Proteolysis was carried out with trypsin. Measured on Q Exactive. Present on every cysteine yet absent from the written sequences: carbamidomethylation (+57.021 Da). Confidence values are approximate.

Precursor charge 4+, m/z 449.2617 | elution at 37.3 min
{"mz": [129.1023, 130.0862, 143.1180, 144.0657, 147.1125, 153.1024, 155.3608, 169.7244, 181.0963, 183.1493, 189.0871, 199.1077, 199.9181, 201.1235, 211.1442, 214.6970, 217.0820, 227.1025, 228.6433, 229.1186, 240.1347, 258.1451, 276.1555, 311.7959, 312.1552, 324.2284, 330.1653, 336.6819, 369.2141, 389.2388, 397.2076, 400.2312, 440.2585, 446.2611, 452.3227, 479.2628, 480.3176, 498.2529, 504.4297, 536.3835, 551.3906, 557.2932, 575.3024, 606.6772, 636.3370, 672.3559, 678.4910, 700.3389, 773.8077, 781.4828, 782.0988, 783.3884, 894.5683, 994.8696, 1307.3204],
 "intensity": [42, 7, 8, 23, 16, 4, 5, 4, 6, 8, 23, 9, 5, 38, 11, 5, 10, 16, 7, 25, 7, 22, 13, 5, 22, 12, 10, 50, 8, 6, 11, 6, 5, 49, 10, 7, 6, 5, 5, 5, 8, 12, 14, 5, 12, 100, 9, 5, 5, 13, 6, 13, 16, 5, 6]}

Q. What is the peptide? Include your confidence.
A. {"DTIIKPLLVEPEGLEK": "very strong, 99%"}

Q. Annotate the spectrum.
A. 129.1023 [y1-18], 130.0862 [y1-17], 147.1125 [y1], 183.1493 [PL-28 internal], 189.0871 [a2], 199.1077 [EP-28 internal], 201.1235 [VE-28 internal], 211.1442 [PL internal], 217.0820 [b2], 227.1025 [EP internal], 229.1186 [VE internal], 258.1451 [y2-18], 276.1555 [y2], 312.1552 [b3-18], 324.2284 [PLL internal], 330.1653 [b3], 336.6819 [y6(2+)], 389.2388 [y3], 397.2076 [PEGL internal], 446.2611 [y4], 452.3227 [IIKP internal], 557.2932 [y5-18], 575.3024 [y5], 672.3559 [y6], 781.4828 [b7], 783.3884 [y7-18], 894.5683 [b8]